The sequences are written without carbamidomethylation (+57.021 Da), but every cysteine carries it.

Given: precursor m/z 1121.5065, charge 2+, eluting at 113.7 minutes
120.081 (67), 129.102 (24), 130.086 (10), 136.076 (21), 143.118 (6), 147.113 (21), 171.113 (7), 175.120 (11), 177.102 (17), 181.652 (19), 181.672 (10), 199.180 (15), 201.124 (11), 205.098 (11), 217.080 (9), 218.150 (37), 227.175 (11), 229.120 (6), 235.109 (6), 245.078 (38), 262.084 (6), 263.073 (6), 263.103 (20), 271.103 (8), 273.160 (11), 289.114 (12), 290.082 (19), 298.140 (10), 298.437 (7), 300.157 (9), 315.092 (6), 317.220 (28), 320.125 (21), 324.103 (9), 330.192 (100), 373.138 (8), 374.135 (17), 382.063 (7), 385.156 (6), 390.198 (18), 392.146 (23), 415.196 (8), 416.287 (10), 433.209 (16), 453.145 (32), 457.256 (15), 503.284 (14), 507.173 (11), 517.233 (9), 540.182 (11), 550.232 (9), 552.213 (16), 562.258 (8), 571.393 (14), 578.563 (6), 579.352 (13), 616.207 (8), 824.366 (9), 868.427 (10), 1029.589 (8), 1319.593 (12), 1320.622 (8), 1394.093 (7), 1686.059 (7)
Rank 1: LGFDEFDVSNSYCEYVVAK
Estimated probability: 0.99
Next best: none close
Modified residues: only the fixed ones | Monoisotopic mass: 2240.9936 Da | Precursor error: +2.2 ppm | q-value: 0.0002 | Protein's organism: Mycobacterium tuberculosis
Peak assignments: 147.113 [y1], 218.150 [y2], 317.220 [y3], 416.287 [y4], 579.352 [y5], 868.427 [y7], 1319.593 [y11], 171.113 [b2], 433.209 [b4], 562.258 [b5], 129.102 [y1-H2O], 130.086 [y1-NH3], 201.124 [y2-NH3], 415.196 [b4-H2O], 143.118 [a2], 271.103 [int. SNS-H2O], 289.114 [int. SNS], 320.125 [int. GFD], 374.135 [int. FDE-H2O], 392.146 [int. FDE], 453.145 [int. YCE], 507.173 [int. DEFD], 552.213 [int. CEYV], 616.207 [int. YCEY], 120.081 [imm. F], 136.076 [imm. Y]

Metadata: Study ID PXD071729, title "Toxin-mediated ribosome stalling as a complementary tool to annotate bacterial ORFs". Taxonomy: Mycobacterium tuberculosis H37Rv. Peptides were produced with trypsin as the protease. The experiment used Orbitrap Eclipse as its mass spectrometer.